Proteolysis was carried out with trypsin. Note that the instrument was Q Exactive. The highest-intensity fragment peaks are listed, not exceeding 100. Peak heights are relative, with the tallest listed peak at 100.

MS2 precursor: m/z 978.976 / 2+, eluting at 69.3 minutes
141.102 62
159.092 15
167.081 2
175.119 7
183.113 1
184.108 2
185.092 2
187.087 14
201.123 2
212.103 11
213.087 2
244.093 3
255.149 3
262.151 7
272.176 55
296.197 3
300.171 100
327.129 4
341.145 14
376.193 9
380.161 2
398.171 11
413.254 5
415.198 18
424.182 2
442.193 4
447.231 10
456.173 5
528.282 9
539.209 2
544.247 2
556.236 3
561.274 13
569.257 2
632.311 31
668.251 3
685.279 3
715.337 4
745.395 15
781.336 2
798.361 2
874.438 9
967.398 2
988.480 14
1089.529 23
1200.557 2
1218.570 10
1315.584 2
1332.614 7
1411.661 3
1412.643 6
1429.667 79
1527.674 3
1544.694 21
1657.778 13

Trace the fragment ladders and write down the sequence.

With a charge of 2+, the precursor at m/z 978.976 amounts to 1955.937 Da as a neutral molecule.

y series | from C-terminus | start H2O + H+ (19.018):
y1 175.119: +156.101 = R
y2 262.151: +87.032 = S
y3 376.193: +114.042 = N
y4 447.231: +71.038 = A
y5 561.274: +114.043 = N
y6 632.311: +71.037 = A
y7 745.395: +113.084 = L/I
y8 874.438: +129.043 = E
y9 988.480: +114.042 = N
y10 1089.529: +101.049 = T
y11 1218.570: +129.041 = E
y12 1332.614: +114.044 = N
y13 1429.667: +97.053 = P
y14 1544.694: +115.027 = D
y15 1657.778: +113.084 = L/I
From: last y ion; to: whole peptide (MH+); difference: 299.17 = tentatively L/I + W, order unknown

With a proton (1.007) as the starting point, the b ladder from the N-terminus reads:
b2 300.171: +299.164 = tentatively L/I + W, order unknown
b3 413.254: +113.083 = L/I
b4 528.282: +115.028 = D

So far the sequence reads (299.164 Da)LDPNETNELANANSR, with masses in place of the unread parts. Each L may be isoleucine.

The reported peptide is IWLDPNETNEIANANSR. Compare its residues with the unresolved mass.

IW weighs 299.163, for the gap of 299.164.
Total: 1955.934 Da calculated, 1955.937 Da from the precursor.

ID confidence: confident
Peaks accounted for:
| m/z | ion |
|---|---|
| 159.092 | imm W |
| 175.119 | y1 |
| 184.108 | PN-28 internal |
| 185.092 | DP-28 internal |
| 212.103 | PN internal |
| 213.087 | DP internal |
| 244.093 | NE internal |
| 262.151 | y2 |
| 272.176 | a2 |
| 300.171 | b2 |
| 327.129 | DPN internal |
| 341.145 | PNE internal |
| 376.193 | y3 |
| 413.254 | b3 |
| 415.198 | WLD internal |
| 442.193 | PNET internal |
| 447.231 | y4 |
| 456.173 | DPNE internal |
| 528.282 | b4 |
| 544.247 | y5-17 |
| 556.236 | PNETN internal |
| 561.274 | y5 |
| 632.311 | y6 |
| 685.279 | PNETNE internal |
| 715.337 | y13(2+) |
| 745.395 | y7 |
| 874.438 | y8 |
| 988.480 | y9 |
| 1089.529 | y10 |
| 1200.557 | y11-18 |
| 1218.570 | y11 |
| 1315.584 | y12-17 |
| 1332.614 | y12 |
| 1411.661 | y13-18 |
| 1412.643 | y13-17 |
| 1429.667 | y13 |
| 1527.674 | y14-17 |
| 1544.694 | y14 |
| 1657.778 | y15 |